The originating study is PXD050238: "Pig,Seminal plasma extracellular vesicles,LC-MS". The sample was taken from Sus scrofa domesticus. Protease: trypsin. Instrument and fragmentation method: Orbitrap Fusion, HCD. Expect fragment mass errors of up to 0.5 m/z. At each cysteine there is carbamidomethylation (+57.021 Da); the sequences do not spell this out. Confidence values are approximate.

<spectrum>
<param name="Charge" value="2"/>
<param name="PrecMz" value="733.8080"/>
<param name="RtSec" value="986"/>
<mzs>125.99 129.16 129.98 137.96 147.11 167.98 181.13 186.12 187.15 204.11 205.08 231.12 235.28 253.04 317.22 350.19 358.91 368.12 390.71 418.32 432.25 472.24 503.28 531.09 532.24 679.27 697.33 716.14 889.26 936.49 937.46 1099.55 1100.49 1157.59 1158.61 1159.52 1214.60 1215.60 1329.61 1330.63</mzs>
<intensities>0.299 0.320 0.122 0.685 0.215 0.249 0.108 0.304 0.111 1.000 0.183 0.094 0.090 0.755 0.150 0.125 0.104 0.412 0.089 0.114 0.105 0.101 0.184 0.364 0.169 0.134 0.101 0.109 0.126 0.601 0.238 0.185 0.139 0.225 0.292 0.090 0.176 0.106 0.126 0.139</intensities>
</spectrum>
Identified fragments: 129.16 (y1-H2O) | 147.11 (y1) | 186.12 (y2-H2O) | 204.11 (y2) | 235.28 (b2-H2O) | 253.04 (b2) | 317.22 (y3) | 350.19 (b3-H2O) | 368.12 (b3) | 418.32 (y4) | 503.28 (a4) | 531.09 (b4) | 532.24 (b4 iso1) | 679.27 (y6) | 889.26 (b7) | 936.49 (y8) | 937.46 (y8 iso1) | 1099.55 (y9) | 1100.49 (y9 iso1) | 1214.60 (y10) | 1215.60 (y10 iso1) | 1329.61 (y11)
Call: HDDYPCTCTLGK
P(correct): 0.99
Could also be: none
Modifications: only the fixed ones; Chemical formula: C60H91N17O22S2; Error: +3.3 ppm; Bonds covered: 10 of 11; Order taken from the database: P5-C6